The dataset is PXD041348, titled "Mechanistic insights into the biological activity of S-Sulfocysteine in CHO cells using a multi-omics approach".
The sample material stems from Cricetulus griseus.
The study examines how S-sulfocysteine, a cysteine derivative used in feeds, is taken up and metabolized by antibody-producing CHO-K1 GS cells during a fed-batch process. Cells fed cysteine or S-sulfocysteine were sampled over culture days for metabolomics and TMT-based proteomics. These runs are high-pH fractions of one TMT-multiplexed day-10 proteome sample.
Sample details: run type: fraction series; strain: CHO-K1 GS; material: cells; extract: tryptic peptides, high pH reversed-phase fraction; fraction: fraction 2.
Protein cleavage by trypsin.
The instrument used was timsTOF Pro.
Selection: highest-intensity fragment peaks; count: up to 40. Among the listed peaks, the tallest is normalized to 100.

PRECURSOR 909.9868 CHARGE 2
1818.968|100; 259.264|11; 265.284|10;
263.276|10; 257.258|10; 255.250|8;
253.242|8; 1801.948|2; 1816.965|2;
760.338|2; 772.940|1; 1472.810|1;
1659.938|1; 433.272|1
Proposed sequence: [+304.2071]-QLLLTADDRVNPC[+57.0215]
Chance of being right: 0.60
Matched peaks:
- 760.338: y6
- 433.272: b1
- 1818.968: precursor